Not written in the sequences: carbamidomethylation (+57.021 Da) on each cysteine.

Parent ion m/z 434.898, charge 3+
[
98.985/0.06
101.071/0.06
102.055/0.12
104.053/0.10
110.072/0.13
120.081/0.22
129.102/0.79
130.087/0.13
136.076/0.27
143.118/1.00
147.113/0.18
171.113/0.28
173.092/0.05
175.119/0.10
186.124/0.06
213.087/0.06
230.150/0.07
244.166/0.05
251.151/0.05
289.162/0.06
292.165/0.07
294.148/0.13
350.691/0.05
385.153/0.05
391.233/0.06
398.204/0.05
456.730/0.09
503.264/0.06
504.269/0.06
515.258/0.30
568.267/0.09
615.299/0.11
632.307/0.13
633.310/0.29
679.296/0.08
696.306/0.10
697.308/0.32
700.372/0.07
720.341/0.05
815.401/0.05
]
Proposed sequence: YKVPDGKPENR
Certainty: 99%
Runners-up: none
Calculated monoisotopic mass: 1301.6728 Da
Share of listed intensity explained: 21%
Bonds covered: 7 of 10
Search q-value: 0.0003
Source protein: inorganic diphosphatase (PPA1, A0A671XX14)
Location: 194-204
Taxon: Sparus aurata
Annotation:
immonium E: 102.055
immonium Y: 136.076
y1: 175.119
y2: 289.162
b2: 292.165
y6^2: 350.691
b3: 391.233
y8^2: 456.730
y4: 515.258
y6: 700.372
y7: 815.401

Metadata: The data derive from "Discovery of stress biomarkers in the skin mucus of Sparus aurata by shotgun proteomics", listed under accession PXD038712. The sample was prepared from Sparus aurata. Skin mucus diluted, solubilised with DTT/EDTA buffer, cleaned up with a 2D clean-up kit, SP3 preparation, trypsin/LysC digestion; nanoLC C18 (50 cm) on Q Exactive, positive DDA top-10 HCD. Sample details: material: skin mucus; treatment: hypoxia. Protease used: trypsin. The mass spectrometer used for acquisition was Q Exactive.